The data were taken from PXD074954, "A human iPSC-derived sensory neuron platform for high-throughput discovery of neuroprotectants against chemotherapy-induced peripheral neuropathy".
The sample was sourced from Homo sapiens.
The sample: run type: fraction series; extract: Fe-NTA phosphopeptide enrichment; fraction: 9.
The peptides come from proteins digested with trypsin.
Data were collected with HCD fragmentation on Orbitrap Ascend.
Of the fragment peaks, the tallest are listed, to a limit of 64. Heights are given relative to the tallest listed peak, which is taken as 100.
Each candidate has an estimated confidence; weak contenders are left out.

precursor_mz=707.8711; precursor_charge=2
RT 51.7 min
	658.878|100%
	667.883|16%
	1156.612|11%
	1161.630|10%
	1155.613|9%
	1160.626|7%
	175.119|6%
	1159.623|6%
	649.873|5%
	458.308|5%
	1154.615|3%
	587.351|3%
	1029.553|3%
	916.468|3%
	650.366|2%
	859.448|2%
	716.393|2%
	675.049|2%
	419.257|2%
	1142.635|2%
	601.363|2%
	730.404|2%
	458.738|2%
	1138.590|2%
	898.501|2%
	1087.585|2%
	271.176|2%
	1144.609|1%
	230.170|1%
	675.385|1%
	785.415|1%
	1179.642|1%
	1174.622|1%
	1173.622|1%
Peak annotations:
| m/z | ion |
|---|---|
| 175.119 | y1 +R |
| 458.308 | y4 +GLL |
| 587.351 | y5 +E |
| 716.393 | y6 +E |
| 419.257 | b1 +(tmtpro)-N |
| 271.176 | y2-NH3 |
| 785.415 | y7-H3PO4 |
| 898.501 | y8-H3PO4 |
| 601.363 | b3-H3PO4 |
| 730.404 | b4-H3PO4 |
| 859.448 | b5-H3PO4 |
| 916.468 | b6-H3PO4 |
| 1029.553 | b7-H3PO4 |
| 1142.635 | b8-H3PO4 |
| 658.878 | parent-H3PO4²⁺ |
Putative peptide: (tmtpro)-NLS(ph)EEGLLR
Conf.: 0.90
Also possible: -
Modified residues: a TMTpro tag on the N-terminus and phosphorylation on S3 | Calculated monoisotopic mass: 1413.7190 Da | Precursor mass error: +6.1 ppm | Matched intensity: 62% | Bond coverage: 5 of 8 | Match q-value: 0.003 | Neutral mass: 1413.728 Da | Residues the ladder does not order: L2-S3, G6-L8